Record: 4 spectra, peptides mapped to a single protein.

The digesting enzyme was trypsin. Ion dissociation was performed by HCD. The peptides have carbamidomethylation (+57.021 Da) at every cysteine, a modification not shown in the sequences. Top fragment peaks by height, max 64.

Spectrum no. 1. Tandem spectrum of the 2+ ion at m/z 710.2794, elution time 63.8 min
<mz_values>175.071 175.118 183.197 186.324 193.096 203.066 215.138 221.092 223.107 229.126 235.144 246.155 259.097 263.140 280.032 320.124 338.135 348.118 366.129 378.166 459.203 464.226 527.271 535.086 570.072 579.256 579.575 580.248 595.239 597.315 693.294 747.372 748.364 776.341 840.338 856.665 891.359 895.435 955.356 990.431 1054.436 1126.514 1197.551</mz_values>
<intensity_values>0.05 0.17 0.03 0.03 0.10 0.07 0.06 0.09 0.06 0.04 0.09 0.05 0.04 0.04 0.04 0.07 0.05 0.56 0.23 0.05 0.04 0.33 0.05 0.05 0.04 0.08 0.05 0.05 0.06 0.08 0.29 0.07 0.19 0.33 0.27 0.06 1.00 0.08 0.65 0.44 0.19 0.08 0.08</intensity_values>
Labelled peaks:
175.118  y1 +R
246.155  y2 +A
464.226  y4 +SM
579.256  y5 +D
693.294  y6 +N
840.338  y7 +M[Oxidation]
955.356  y8 +D
1054.436  y9 +V
203.066  b2 +DS
366.129  b3 +Y
229.126  y2-NH3
891.359  y8-CH4SO
990.431  y9-CH4SO
348.118  b3-H2O
175.071  a2
338.135  a3
235.144  internal-YV-CO
263.140  internal-YV
378.166  internal-YVD
Match: DSYVDM[Oxidation]NDSMAR (near certain, 99%)

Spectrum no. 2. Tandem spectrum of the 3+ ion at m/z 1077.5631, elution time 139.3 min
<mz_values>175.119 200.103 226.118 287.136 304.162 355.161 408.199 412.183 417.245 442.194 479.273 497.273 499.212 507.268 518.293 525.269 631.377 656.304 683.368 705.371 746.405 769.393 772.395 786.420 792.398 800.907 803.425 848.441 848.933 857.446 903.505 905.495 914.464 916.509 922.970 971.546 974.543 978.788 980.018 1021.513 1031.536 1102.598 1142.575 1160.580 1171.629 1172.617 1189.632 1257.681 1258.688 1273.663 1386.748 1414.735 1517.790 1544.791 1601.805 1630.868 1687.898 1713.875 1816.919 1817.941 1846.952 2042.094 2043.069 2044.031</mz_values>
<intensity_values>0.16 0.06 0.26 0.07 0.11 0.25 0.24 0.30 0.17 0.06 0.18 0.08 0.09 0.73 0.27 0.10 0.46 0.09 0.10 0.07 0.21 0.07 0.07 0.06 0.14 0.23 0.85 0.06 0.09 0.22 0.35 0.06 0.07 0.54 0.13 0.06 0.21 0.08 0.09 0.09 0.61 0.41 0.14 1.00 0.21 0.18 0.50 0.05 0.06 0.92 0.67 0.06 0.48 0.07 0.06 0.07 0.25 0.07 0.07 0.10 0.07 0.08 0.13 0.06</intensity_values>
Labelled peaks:
175.119  y1 +R
304.162  y2 +E
417.245  y3 +L
518.293  y4 +T
631.377  y5 +L
746.405  y6 +D
803.425  y7 +G
916.509  y8 +L
1031.536  y9 +D
1160.580  y10 +E
1273.663  y11 +L
1386.748  y12 +L
1517.790  y13 +M
1630.868  y14 +L
1687.898  y15 +G
408.199  b4
507.268  b5 +V
705.371  b7 +PT
903.505  b9 +VV
974.543  b10 +A
1102.598  b11 +Q
1189.632  b12 +S
1414.735  b14 +PQ
772.395  b15^2+ +E
800.907  b16^2+ +G
857.446  b17^2+ +L
922.970  b18^2+ +M
287.136  y2-NH3
1142.575  y10-H2O
786.420  b8-H2O
1171.629  b12-H2O
792.398  b16-NH3^2+
848.441  b17-H2O^2+
848.933  b17-NH3^2+
914.464  b18-NH3^2+
479.273  a5
200.103  internal-AQ
226.118  internal-PQ
355.161  internal-PQE
412.183  internal-PQEG
442.194  internal-SPQE
525.269  internal-PQEGL
656.304  internal-PQEGLM
Match: NGVHVPTVVAQSPQEGLMLLEDLGDLTLER (near certain, 99%)

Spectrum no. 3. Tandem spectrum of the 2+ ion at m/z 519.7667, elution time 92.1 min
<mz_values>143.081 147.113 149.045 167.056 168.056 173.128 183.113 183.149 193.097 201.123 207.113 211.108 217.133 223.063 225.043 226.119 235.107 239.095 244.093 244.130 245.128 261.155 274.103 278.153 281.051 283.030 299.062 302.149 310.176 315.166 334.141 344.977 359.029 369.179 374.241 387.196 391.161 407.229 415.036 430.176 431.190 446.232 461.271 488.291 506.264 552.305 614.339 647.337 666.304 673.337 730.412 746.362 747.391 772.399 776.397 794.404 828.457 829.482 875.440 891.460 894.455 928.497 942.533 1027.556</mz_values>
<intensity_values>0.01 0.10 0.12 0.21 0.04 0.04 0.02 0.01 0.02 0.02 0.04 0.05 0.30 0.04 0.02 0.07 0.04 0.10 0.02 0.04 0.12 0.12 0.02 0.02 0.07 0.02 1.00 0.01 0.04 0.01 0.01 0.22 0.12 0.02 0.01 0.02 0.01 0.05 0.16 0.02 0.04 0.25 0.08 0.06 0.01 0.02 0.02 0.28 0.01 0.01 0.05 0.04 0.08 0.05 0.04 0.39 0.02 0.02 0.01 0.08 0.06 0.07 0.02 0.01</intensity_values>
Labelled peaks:
147.113  y1 +K
261.155  y2 +N
374.241  y3 +L
461.271  y4 +S
647.337  y6 +GE
794.404  y7 +F
891.460  y8 +P
446.232  y8^2+
245.128  b2 +FP
244.130  y2-NH3
315.166  y6-H2O^2+
776.397  y7-H2O
217.133  a2
274.103  internal-GES
302.149  internal-PFG
334.141  internal-FGE
431.190  internal-PFGE
Match: FPFGESLNK (near certain, 99%)

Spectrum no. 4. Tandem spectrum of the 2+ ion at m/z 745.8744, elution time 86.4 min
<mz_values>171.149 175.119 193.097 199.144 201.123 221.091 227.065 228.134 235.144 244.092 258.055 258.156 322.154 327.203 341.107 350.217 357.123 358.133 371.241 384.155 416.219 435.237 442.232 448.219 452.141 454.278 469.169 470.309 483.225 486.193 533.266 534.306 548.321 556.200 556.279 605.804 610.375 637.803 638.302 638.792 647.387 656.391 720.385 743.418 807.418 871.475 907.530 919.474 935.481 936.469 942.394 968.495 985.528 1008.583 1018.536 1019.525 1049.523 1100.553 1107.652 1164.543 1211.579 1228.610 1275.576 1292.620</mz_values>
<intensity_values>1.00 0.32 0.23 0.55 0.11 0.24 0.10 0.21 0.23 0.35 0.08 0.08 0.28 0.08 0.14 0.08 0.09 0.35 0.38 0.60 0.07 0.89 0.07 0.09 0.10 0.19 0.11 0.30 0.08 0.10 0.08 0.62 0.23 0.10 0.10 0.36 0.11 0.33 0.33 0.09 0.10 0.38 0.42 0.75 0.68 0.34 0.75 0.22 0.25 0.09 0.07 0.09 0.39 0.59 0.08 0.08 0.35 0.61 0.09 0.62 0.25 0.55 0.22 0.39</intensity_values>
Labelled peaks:
175.119  y1 +R
322.154  y2 +M[Oxidation]
435.237  y3 +L
534.306  y4 +V
720.385  y5 +W
807.418  y6 +S
935.481  y7 +Q
1049.523  y8 +N
1164.543  y9 +D
1292.620  y10 +Q
199.144  b2 +VV
327.203  b3 +Q
442.232  b4 +D
556.279  b5 +N
258.156  y2-CH4SO
371.241  y3-CH4SO
470.309  y4-CH4SO
656.391  y5-CH4SO
743.418  y6-CH4SO
871.475  y7-CH4SO
1100.553  y9-CH4SO
1228.610  y10-CH4SO
1275.576  y10-NH3
637.803  y10-H2O^2+
638.302  y10-NH3^2+
171.149  a2
228.134  internal-VQ
244.092  internal-QD
358.133  internal-QDN
486.193  internal-QDNQ
Match: VVQDNQSWVLM[Oxidation]R (near certain, 99%)

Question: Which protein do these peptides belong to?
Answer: Aminoglycoside phosphotransferase domain-containing protein (B9G79_17525, A0A1Z3NCQ3, Bdellovibrio bacteriovorus).

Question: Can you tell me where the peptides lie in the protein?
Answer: VVQDNQSWVLMR (38-49), NGVHVPTVVAQSPQEGLMLLEDLGDLTLER (70-99), FPFGESLNK (165-173), DSYVDMNDSMAR (233-244).

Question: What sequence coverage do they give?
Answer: The covered part amounts to 63 of 339 residues (19%).